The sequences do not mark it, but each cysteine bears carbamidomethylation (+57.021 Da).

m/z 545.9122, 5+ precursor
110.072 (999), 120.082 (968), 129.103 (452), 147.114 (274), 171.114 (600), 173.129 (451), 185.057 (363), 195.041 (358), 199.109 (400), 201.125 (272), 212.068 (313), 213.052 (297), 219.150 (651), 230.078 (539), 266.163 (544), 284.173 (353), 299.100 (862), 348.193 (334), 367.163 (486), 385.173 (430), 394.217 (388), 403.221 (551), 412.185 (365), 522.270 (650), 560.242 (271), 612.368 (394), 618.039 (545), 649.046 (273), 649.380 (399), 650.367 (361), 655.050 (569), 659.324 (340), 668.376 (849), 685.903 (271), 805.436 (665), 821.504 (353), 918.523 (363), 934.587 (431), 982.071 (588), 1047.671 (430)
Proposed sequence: DNSLFVPTPVQRGALVLIHGEVVHK
Posterior probability: 0.90
Not ruled out: none found
PTMs: none; Chemical formula: C124H201N35O34; Calculated monoisotopic mass: 2724.5075 Da; Share of listed intensity explained: 63%; Backbone bonds with an ion: 7 of 24; Protein match: Phytanoyl-CoA dioxygenase domain-containing protein 1 (PHYHD1, Q5SRE7); Protein positions: 223-247; Residues whose order the peaks leave open: D1-N2, S3-T8, P9-L17, G20-V23
Peak labels: 110.072 (immonium H), 120.082 (immonium F), 129.103 (y1-H2O), 147.114 (y1), 171.114 (internal PT-CO), 173.129 (internal SL-CO), 199.109 (internal PT), 201.125 (internal SL), 212.068 (b2-H2O), 213.052 (b2-NH3), 230.078 (b2), 266.163 (y2-H2O), 284.173 (y2), 299.100 (b3-H2O), 348.193 (internal SLF), 394.217 (y7-H2O(2+)), 403.221 (y7(2+)), 412.185 (b4-H2O), 560.242 (b5-NH3), 618.039 (y17(3+)), 650.367 (y6-H2O), 668.376 (y6), 805.436 (y7), 918.523 (y8)

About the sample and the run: In terms of species, the sample is from Homo sapiens. Digestion was done with trypsin. MS/MS fragmentation: HCD.